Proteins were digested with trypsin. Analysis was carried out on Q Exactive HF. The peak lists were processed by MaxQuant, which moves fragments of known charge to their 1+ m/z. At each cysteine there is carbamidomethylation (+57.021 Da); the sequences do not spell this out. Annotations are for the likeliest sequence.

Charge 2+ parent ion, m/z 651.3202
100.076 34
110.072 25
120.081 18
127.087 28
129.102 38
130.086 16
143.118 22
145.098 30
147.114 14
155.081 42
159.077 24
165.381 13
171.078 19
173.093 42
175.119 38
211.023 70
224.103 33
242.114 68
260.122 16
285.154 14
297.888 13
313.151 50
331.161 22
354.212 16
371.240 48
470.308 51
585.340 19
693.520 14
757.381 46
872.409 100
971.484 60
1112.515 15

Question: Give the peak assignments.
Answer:
a2 145.10
b2-H2O 155.08
internal SA 159.08
b2 173.09
y1 175.12
b3-H2O 242.11
b3 260.12
b4-H2O 313.15
b4 331.16
y3-NH3 354.21
y3 371.24
y4 470.31
y5 585.34
y7 757.38
y8 872.41
y9 971.48
y11-NH3 1112.52

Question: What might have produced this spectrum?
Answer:
- ATSAVDGDDVPVR: 99%

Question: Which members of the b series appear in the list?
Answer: b2, b3 and b4.

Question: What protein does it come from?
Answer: Glyoxalase (H16_B1267, Q0K1R7), residues 64 to 76.

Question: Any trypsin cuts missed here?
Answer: No missed cleavages.

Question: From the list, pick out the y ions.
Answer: y1, y3, y4, y5, y7, y8 and y9.